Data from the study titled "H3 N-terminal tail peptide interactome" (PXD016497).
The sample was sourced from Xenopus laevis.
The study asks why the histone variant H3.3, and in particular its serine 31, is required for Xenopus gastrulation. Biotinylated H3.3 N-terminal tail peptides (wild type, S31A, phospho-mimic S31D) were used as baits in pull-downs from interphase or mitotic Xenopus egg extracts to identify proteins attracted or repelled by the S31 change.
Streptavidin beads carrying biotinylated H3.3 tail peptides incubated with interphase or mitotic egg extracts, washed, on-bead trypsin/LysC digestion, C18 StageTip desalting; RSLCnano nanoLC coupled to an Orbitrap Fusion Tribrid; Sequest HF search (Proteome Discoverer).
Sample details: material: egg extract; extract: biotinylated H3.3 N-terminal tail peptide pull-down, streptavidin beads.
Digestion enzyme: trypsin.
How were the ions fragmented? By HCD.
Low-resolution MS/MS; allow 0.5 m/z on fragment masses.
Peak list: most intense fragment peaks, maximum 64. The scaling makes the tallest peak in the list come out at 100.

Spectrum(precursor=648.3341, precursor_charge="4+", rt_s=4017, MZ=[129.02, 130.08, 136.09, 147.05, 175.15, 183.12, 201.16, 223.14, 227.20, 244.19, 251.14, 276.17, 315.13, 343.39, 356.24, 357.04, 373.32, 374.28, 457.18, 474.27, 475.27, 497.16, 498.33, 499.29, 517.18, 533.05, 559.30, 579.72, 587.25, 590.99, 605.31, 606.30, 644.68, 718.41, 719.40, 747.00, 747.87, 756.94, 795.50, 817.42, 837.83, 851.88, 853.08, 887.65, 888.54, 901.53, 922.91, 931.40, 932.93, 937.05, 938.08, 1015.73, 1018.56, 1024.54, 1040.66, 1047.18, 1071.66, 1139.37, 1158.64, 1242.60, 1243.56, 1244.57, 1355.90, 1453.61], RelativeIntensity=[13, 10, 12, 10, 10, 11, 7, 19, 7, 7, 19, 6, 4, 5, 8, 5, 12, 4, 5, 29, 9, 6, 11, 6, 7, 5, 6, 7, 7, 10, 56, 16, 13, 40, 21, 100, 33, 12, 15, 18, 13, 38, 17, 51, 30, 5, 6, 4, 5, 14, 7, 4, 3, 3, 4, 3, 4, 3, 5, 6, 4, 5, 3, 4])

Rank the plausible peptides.
HIMDQRPLEEGEGPIAVIMTPTR - 0.99

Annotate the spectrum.
- y1, 175.15
- y2, 276.17
- y3, 373.32
- y4, 474.27
- y5, 605.31
- y6, 718.41
- y7, 817.42
- y8, 888.54
- b2, 251.14
- b4, 497.16
- b13++, 747.00
- b13+++, 498.33
- b14++, 795.50
- b15++, 851.88
- b16++, 887.65
- b17++, 937.05
- y3-NH3, 356.24
- y4-NH3, 457.18
- y5-H2O, 587.25
- a2, 223.14
- y3 isotope, 374.28
- y4 isotope, 475.27
- y5 isotope, 606.30
- y6 isotope, 719.40

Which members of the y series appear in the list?
y1, y2, y3, y4, y5, y6, y7 and y8.